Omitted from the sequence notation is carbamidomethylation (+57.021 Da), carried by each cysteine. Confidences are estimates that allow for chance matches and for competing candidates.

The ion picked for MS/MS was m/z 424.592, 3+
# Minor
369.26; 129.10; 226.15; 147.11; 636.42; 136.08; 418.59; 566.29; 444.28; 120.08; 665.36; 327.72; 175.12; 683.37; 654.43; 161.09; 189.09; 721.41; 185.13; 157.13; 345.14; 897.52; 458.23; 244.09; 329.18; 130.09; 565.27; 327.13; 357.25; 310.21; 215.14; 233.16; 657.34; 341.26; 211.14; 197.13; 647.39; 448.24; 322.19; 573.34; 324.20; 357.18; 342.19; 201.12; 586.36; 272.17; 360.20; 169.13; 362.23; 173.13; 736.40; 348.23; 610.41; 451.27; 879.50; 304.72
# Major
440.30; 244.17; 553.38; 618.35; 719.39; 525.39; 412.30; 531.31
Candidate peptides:
1. RVLAITSSSIPK: 99%
Modifications: none | Elemental formula: C56H102N16O17 | Explained intensity: 81% | Bonds covered: 9 of 11 | From protein: CMP-N-acetylneuraminate-beta-galactosamide-alpha-2,3-sialyltransferase 4 (ST3GAL4, Q11206) | Location: 99-110 | Organism: Homo sapiens | Stretches of unproven order: R1-L3
Assignments: 147.11 = y1, 244.17 = y2, 357.25 = y3, 444.28 = y4, 531.31 = y5, 618.35 = y6, 719.39 = y7, 360.20 = y7^2, 369.26 = b3, 440.30 = b4, 553.38 = b5, 654.43 = b6, 327.72 = b6^2, 129.10 = y1-18, 130.09 = y1-17, 226.15 = y2-18, 120.08 = b2-17^2, 636.42 = b6-18, 362.23 = b7-18^2, 897.52 = b9-18, 341.26 = a3, 412.30 = a4, 525.39 = a5, 418.59 = prec-18^3, 157.13 = int. LA-28, 161.09 = int. TS-28, 173.13 = int. SI-28, 185.13 = int. LA, 189.09 = int. TS, 197.13 = int. IT-18, 201.12 = int. SI, 215.14 = int. IT

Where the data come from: Species: Homo sapiens. Frag. method: HCD.